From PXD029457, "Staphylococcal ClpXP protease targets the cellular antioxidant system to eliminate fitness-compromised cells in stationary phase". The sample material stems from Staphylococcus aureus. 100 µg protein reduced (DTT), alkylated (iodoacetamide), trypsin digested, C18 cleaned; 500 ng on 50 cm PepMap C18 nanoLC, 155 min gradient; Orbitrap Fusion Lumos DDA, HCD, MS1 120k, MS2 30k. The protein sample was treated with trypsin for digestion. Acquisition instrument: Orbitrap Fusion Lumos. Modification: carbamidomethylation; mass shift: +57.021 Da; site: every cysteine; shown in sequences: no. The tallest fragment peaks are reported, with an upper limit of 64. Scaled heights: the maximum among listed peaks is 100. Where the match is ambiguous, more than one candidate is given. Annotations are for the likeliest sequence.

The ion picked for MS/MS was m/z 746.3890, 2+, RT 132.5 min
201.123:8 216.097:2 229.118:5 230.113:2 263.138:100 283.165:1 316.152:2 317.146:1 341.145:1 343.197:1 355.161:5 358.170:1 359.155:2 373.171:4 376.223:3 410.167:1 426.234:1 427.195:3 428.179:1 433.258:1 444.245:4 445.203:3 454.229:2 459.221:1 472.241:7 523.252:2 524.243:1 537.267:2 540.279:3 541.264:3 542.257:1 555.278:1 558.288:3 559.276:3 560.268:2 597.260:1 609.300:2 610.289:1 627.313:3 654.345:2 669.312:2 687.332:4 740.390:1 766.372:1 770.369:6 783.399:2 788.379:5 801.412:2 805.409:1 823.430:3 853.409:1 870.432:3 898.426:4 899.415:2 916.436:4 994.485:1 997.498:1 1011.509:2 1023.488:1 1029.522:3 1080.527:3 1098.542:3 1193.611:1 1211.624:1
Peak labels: 263.14 (y2), 376.22 (y3), 229.12 (b2), 316.15 (b3), 373.17 (b4), 472.24 (b5), 559.28 (b6), 687.33 (b7), 788.38 (b8), 916.44 (b9), 1029.52 (b10), 355.16 (b4-H2O), 454.23 (b5-H2O), 541.26 (b6-H2O), 669.31 (b7-H2O), 770.37 (b8-H2O), 898.43 (b9-H2O), 899.42 (b9-NH3), 1011.51 (b10-H2O), 1098.54 (b11-H2O), 1211.62 (b12-H2O), 201.12 (a2), 444.25 (a5), 216.10 (int. SQ), 230.11 (int. QT), 317.15 (int. SQT), 343.20 (int. TQI), 358.17 (int. QTQ), 445.20 (int. SQTQ)
What it could be: {"DLSGVSQTQISLPF": "firm, 99%"}
Backbone bonds with an ion: 11 of 13; Observed mass: 1490.763 Da; Stretches of unproven order: D1-L2, P13-F14